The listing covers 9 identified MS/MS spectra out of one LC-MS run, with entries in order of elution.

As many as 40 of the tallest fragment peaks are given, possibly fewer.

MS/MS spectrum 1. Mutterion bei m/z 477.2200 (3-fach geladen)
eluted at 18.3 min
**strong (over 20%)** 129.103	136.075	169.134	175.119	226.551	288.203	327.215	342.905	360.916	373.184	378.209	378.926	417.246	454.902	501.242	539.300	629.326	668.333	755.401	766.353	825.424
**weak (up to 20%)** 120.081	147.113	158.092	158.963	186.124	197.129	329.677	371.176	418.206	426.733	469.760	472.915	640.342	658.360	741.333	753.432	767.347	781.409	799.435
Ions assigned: 175.119 y1, 418.206 y3, 766.353 y7, 373.184 b3, 501.242 b4, 158.092 y1-NH3, 120.081 imm F, 136.075 imm Y
Interpretation: RTDQYGGSFENR (fairly high, 90%)
Mass error: -0.0 ppm
Intensity explained: 21%
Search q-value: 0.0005
Protein: NADH:flavin oxidoreductase/NADH oxidase N-terminal domain-containing protein (FOMPIDRAFT_43421, S8EJL0)

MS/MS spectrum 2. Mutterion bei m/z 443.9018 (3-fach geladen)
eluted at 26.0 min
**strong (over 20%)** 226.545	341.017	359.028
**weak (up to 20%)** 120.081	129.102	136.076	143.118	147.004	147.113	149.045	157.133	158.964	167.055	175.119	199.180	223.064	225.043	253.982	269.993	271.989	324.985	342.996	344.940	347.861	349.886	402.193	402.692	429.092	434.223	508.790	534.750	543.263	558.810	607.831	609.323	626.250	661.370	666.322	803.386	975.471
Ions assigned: 175.119 y1, 666.322 y6, 803.386 y7, 402.193 y7^2, 975.471 y9, 543.263 y10-H2O^2, 199.180 a2, 120.081 imm F
Interpretation: ILQTAHADFSAR (fairly high, 90%)
Mass error: -0.1 ppm
Intensity explained: 12%
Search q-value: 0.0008
Protein: Uncharacterized protein (FOMPIDRAFT_1165784, S8DYD0)

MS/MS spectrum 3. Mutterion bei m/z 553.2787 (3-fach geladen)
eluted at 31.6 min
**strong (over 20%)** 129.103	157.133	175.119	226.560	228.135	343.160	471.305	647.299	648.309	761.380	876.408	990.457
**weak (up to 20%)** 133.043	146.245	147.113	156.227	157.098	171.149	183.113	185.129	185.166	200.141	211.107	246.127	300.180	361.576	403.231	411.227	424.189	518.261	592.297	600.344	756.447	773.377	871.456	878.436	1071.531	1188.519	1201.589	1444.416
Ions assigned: 147.113 y1, 471.305 y4, 600.344 y5, 756.447 y7, 871.456 y8, 1071.531 y10, 185.129 b2, 129.103 y1-H2O, 157.133 a2, 133.043 imm C(cam)
Interpretation: LAC[Carbamidomethyl]LEEADGVEPARK (high, 99%)
Mass error: +0.1 ppm
Intensity explained: 25%
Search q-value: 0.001
Protein: glutamine--tRNA ligase (FOMPIDRAFT_1115624, S8FQS4)
Likely also present: LNDIEDVER (2+, m/z 551.77): 175.119 y1, 228.135 b2, 343.160 b3, 403.231 y3, 518.261 y4, 647.299 y5

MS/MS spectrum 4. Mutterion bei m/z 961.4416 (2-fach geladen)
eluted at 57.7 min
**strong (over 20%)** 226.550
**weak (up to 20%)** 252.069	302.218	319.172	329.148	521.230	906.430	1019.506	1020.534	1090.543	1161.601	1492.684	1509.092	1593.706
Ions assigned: 319.172 y3, 521.230 y5, 906.430 y9, 1019.506 y10, 1090.543 y11, 1161.601 y12, 1492.684 y15, 1593.706 y16, 329.148 b4
Interpretation: GDGVTDDTAAINSAISDGSR (fairly high, 90%)
Mass error: +1.3 ppm
Intensity explained: 41%
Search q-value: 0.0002
Protein: Rhamnogalacturonase A/B/Epimerase-like pectate lyase domain-containing protein (FOMPIDRAFT_38604, S8G2E8)

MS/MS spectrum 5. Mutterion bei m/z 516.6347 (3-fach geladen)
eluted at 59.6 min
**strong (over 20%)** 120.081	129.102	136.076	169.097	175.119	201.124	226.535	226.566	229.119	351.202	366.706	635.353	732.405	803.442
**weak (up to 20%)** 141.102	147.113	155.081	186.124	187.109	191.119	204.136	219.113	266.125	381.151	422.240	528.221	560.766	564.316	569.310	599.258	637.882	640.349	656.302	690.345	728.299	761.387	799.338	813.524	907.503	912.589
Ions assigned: 175.119 y1, 813.524 y7, 912.589 y8, 637.882 y12^2, 187.109 b2, 169.097 b2-H2O
Interpretation: VSSPGAHVALVEILR (fairly high, 90%)
Mass error: -0.6 ppm
Intensity explained: 10%
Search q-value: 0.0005
Protein: ClpP/crotonase (FOMPIDRAFT_1131961, S8DX46)
Likely also present: DIAPAFIER (2+, m/z 516.28): 229.119 b2, 564.316 y4, 635.353 y5, 732.405 y6, 803.442 y7

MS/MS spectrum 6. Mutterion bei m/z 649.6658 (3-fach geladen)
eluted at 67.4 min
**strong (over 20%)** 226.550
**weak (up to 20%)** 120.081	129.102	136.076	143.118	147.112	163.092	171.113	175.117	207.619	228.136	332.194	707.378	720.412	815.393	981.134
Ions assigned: 147.112 y1, 332.194 y3, 720.412 y7, 171.113 b2, 228.136 b3, 129.102 y1-H2O, 707.378 b8-H2O, 143.118 a2, 120.081 imm F
Interpretation: GLGLTPEGTASGDAAGFIGQK (fairly high, 90%)
Mass error: +0.5 ppm
Intensity explained: 40%
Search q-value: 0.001
Protein: RuvB-like helicase (FOMPIDRAFT_1060638, S8FN50)

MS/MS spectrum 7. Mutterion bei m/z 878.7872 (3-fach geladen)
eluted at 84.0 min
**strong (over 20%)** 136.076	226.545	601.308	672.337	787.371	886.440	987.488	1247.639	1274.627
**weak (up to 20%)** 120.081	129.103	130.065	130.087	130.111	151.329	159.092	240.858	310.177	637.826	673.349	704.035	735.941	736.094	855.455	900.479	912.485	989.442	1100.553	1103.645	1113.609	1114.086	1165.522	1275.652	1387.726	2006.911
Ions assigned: 601.308 y6, 672.337 y7, 787.371 y8, 886.440 y9, 987.488 y10, 1100.553 y11, 1247.639 y12, 855.455 b7, 912.485 b8, 1274.627 b11, 637.826 b11^2, 1387.726 b12, 120.081 b2-NH3^2, 136.076 imm Y
Interpretation: VREVEELGYQAIFLTVDAPASGNR (fairly high, 90%)
Mass error: -2.0 ppm
Intensity explained: 48%
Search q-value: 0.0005
Protein: L-lactate dehydrogenase (cytochrome) (FOMPIDRAFT_70027, S8EGK0)

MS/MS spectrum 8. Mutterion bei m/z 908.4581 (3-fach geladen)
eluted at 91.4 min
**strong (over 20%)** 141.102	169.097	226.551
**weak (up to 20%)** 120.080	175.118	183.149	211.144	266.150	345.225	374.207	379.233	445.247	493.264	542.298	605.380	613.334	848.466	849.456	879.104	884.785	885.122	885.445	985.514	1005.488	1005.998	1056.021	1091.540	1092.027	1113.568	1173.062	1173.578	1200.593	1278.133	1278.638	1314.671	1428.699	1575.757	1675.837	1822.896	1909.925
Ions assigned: 175.118 y1, 345.225 y3, 605.380 y5, 848.466 y8, 985.514 y9, 493.264 y9^2, 1113.568 y10, 1200.593 y11, 1314.671 y12, 1428.699 y13, 1575.757 y14, 1005.488 y18^2, 1056.021 y19^2, 1091.540 y20^2, 1173.062 y21^2, 1278.133 y23^2, 169.097 b2, 266.150 b3, 379.233 b4, 542.298 b5, 613.334 b6, 141.102 a2, 183.149 PI-CO internal, 211.144 PI internal, 374.207 PIY internal, 445.247 PIYA internal, 120.080 imm F, 1005.998 y18^2 iso1, 1278.638 y23^2 iso1
Interpretation: APPIYATTSFVFNNSQHGADLFGLR (high, 99%)
Mass error: +0.8 ppm
Intensity explained: 60%
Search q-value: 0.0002
Protein: O-acetylhomoserine ami (FOMPIDRAFT_1130593, S8DSV9)

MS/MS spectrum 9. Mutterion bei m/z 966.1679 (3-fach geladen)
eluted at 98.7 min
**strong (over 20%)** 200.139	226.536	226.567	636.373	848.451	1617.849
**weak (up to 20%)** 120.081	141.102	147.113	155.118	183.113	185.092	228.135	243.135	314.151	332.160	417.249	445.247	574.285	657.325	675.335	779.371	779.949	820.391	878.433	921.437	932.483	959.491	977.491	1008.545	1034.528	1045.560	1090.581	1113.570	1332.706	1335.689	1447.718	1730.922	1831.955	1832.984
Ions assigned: 147.113 y1, 636.373 y5, 848.451 y7, 977.491 y8, 1090.581 y9, 1332.706 y11, 1447.718 y12, 1617.849 y14, 1730.922 y15, 1831.955 y16, 228.135 b2, 959.491 y8-H2O, 200.139 a2, 185.092 PS internal, 243.135 IE internal, 314.151 PSF-H2O internal, 332.160 PSF internal, 445.247 IPSF internal, 574.285 PSFIE internal, 675.335 PSFIET internal, 120.081 imm F
Interpretation: NIPSFIETYTIGLDELLEPDPTKYK (fairly high, 90%)
Mass error: +0.9 ppm
Intensity explained: 66%
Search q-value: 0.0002
Protein: phosphatidylserine decarboxylase (FOMPIDRAFT_140862, S8F1Y4)

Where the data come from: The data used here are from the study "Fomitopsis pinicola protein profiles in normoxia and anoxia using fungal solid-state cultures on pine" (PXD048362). This one is from Fomitopsis pinicola. Proteins were subjected to digestion with trypsin. Run on Orbitrap Exploris 480.